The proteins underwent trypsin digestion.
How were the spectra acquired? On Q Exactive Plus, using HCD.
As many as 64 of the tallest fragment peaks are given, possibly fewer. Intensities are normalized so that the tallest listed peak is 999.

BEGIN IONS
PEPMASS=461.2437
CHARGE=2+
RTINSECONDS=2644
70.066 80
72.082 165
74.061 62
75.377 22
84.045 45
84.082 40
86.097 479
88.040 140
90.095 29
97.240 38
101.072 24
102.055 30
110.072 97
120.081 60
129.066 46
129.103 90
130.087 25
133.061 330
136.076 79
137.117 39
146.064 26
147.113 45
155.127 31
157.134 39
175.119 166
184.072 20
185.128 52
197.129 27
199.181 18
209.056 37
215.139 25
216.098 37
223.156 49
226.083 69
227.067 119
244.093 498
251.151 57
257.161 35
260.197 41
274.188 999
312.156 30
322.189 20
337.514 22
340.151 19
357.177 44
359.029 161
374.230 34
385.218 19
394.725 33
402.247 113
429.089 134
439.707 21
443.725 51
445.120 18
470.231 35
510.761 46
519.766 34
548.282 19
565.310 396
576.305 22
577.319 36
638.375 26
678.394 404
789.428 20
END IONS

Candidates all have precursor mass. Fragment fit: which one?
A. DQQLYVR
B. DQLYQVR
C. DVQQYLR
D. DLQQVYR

B

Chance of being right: 0.95
Peak annotations:
y1 175.119
y2 274.188
y3 402.247
y4 565.310
y5 678.394
b2 244.093
b3 357.177
y2-NH3 257.161
y3-NH3 385.218
y4-NH3 548.282
y6-NH3 789.428
b2-H2O 226.083
b2-NH3 227.067
b3-NH3 340.151
a1 88.040
a2 216.098
imm V 72.082
imm Q-NH3 84.045
imm L/I 86.097
imm Q 101.072
imm Y 136.076